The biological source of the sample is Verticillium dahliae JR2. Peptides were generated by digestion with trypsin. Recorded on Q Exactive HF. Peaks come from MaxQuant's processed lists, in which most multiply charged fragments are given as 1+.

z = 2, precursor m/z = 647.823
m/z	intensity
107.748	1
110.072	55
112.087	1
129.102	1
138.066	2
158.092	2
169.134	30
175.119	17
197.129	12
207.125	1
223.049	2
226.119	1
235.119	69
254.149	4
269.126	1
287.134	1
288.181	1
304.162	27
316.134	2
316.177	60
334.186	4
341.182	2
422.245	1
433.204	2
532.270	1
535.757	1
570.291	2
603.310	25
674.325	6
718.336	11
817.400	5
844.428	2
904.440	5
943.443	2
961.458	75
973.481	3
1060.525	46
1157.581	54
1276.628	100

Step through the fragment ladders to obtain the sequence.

The precursor ion (m/z 647.823, charge 2+) has a neutral mass of 1293.631 Da.

The y ladder begins at 19.018 (water plus a proton) and is read from the C-terminus:
y1 175.119: +156.101 = R
y2 304.162: +129.043 = E
y3 433.204: +129.042 = E
y4 532.270: +99.066 = V
y5 603.310: +71.040 = A
y6 718.336: +115.026 = D
y7 817.400: +99.064 = V
y8 904.440: +87.040 = S
y9 961.458: +57.018 = G
y10 1060.525: +99.067 = V
y11 1157.581: +97.056 = P
From the last y ion to the intact peptide (MH+): 137.06 = H

Reading the b ions from the N-terminus, with a proton (1.007) as the start:
b2 235.119: +234.112 = a gap that fits A + Y, or F + S, or H + P (order open)
b3 334.186: +99.067 = V

HPVGSVDAVEER, calculated mass 1293.631 Da, is the peptide that was matched.

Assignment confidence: 0.99
Fragment ions: 110.07 imm. H, 112.09 imm. R-NH3, 158.09 y1-NH3, 169.13 internal-PV-CO, 175.12 y1, 197.13 internal-PV, 207.13 a2, 235.12 b2, 254.15 internal-PVG, 287.13 y2-NH3, 304.16 y2, 316.18 b3-H2O, 334.19 b3, 341.18 internal-PVGS, 433.20 y3, 532.27 y4, 570.29 y11-H2O²⁺, 603.31 y5, 674.33 b7-H2O, 718.34 y6, 817.40 y7, 844.43 b9-H2O, 904.44 y8, 943.44 y9-H2O, 961.46 y9, 973.48 b10-H2O, 1060.53 y10, 1157.58 y11